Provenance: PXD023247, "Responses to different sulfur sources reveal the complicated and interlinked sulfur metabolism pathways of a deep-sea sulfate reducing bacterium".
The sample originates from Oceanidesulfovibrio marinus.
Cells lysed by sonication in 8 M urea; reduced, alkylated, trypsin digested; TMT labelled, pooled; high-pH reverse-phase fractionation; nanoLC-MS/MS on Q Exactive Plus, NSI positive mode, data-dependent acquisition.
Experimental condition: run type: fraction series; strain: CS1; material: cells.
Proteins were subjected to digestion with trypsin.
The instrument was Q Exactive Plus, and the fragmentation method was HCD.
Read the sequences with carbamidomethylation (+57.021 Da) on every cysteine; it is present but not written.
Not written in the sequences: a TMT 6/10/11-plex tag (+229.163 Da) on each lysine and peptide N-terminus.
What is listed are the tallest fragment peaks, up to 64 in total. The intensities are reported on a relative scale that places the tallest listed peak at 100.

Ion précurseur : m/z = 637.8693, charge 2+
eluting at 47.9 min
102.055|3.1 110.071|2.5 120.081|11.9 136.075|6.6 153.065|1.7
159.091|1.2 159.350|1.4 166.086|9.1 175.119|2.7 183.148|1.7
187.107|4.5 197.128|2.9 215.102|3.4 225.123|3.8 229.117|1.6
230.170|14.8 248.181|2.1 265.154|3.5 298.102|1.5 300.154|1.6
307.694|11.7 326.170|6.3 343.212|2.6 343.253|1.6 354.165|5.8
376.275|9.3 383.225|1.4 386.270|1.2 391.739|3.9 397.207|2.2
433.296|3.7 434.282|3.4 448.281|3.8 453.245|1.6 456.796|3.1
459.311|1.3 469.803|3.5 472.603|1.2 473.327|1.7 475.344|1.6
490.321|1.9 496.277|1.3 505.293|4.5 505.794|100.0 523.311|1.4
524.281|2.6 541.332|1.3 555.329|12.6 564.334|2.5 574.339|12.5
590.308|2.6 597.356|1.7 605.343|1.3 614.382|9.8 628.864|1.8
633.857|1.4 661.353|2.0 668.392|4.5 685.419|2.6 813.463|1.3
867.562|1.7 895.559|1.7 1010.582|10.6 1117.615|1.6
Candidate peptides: {"RLDAPLDVF": "99%"}
Molecular formula: C56[13C]4H96N13[15N]O16
Calculated monoisotopic mass: 1273.7233 Da
Mass error: +0.6 ppm
Share of listed intensity explained: 65%
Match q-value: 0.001
Precursor neutral mass: 1273.724 Da
Specificity: one end was not made by the enzyme
Peak identities:
  505.79 b7++
  230.17 tag ion
  555.33 b8++
  120.08 immonium F
  1010.58 b7
  614.38 b3
  166.09 y1
  326.17 internal PLD
  187.11 internal DV-CO
  668.39 b4-NH3
  391.74 b5++
  448.28 b6++
  265.15 y2
  215.10 internal DV
  685.42 b4
  343.21 b4++
  397.21 internal LDAP
  661.35 y6
  628.86 precursor-H2O++
  867.56 a6
  597.36 b3-NH3
  895.56 b6
  300.15 internal LDA
  229.12 internal LD
  383.23 b5-NH3++
  386.27 b1